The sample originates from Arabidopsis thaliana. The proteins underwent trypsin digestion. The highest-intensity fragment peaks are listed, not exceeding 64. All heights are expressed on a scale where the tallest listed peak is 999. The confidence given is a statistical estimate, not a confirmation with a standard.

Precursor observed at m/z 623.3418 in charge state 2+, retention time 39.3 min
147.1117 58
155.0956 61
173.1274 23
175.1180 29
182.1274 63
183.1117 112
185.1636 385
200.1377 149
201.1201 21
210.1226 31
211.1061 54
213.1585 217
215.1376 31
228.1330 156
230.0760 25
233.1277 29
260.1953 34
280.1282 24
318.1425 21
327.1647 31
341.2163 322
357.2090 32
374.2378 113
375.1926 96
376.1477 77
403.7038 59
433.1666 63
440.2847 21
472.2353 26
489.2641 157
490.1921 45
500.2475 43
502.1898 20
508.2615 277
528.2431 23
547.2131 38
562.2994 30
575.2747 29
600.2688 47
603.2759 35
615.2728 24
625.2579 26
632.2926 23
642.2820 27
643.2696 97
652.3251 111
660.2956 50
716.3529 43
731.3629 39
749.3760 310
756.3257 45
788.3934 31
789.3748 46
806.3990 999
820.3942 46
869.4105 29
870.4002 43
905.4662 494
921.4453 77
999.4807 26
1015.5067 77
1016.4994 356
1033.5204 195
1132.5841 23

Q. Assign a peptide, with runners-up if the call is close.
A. LVQVGPYDNLK
Chance of being right: 0.90

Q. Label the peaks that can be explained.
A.
ion	m/z
y(1)	147.1117
y(2)	260.1953
y(3)	374.2378
y(4)	489.2641
y(5)	652.3251
y(6)	749.3760
y(6)^2	375.1926
y(7)	806.3990
y(7)^2	403.7038
y(8)	905.4662
y(9)	1033.5204
y(10)	1132.5841
b(2)	213.1585
b(3)	341.2163
b(4)	440.2847
y(3)-NH3	357.2090
y(4)-NH3	472.2353
y(6)-H2O	731.3629
y(7)-H2O	788.3934
y(7)-NH3	789.3748
y(9)-H2O	1015.5067
y(9)-NH3	1016.4994
y(9)-H2O^2	508.2615
a(2)	185.1636
int VQ-CO	200.1377
int VQ	228.1330
int DN	230.0760
int GPY	318.1425
int PYD	376.1477
int GPYD	433.1666
int PYDN	490.1921
int PYDNL	603.2759

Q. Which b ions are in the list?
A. b2, b3 and b4.

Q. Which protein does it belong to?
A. Sucrose nonfermenting 4-like protein (SNF4, Q944A6), residues 264 to 274; the same sequence is also encoded elsewhere (other genes: 2).

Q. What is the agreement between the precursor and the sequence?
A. The error is -6.0 ppm, given a calculated m/z of 623.3455.